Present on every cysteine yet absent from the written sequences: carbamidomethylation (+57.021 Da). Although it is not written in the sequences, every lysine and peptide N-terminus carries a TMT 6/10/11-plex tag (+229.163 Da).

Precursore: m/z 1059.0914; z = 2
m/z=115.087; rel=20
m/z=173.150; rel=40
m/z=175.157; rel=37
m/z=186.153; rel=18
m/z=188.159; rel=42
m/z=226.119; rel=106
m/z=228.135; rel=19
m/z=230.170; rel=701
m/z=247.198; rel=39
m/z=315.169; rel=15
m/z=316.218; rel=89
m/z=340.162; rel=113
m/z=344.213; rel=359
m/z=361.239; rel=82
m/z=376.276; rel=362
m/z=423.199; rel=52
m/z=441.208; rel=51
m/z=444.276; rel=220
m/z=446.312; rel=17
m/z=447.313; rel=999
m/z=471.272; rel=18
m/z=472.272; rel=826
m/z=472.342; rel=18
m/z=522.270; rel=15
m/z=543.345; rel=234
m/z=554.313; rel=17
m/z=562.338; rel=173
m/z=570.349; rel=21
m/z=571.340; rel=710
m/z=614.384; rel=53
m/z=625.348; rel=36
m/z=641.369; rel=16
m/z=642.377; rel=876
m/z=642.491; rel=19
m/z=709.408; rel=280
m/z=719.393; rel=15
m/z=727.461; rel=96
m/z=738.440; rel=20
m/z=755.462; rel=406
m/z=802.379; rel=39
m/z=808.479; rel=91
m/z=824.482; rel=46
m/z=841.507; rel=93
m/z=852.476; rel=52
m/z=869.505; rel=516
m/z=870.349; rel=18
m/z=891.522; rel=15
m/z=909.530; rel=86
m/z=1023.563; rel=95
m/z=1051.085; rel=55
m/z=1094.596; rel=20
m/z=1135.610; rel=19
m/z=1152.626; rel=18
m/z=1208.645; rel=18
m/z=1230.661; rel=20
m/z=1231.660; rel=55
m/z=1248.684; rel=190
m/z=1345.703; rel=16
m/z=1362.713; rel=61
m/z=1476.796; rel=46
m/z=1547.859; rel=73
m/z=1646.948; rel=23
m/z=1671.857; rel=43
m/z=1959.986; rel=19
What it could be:
- NQVALNPQNTVFDAK | 99%
PTMs: only the fixed ones
Formula: C88[13C]8H155N23[15N]2O28
Bonds covered: 13 of 14
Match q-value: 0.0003
Protein match: Heat shock 70 kDa protein 1A (HSPA1A, P0DMV8)
Location: 57-71
Organism: Homo sapiens
Measured neutral mass: 2116.168 Da
Order not shown by the fragments: P7-Q8
Fragment matches: y1 376.276, y2 447.313, y3 562.338, y4 709.408, y5 808.479, y6 909.530, y7 1023.563, y9 1248.684, y10 1362.713, b1 344.213, b2 472.272, b3 571.340, b4 642.377, b5 755.462, b6 869.505, y6-H2O 891.522, y9-H2O 1230.661, y9-NH3 1231.660, y10-NH3 1345.703, b3-NH3 554.313, b4-NH3 625.348, b5-NH3 738.440, b6-NH3 852.476, a1 316.218, a2 444.276, a3 543.345, a4 614.384, a5 727.461, a6 841.507, int PQ 226.119, int QV 228.135, int NTV 315.169, int NPQ 340.162, int PQNT 441.208, intact tag 230.170

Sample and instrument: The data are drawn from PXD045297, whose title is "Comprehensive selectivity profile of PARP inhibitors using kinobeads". Sample origin: Homo sapiens. The sample: material: lysate mix of HEK293, K-562, HepG2 cells and placenta; method: kinobeads pull-down, TMT labelled. The protein sample was treated with trypsin for digestion.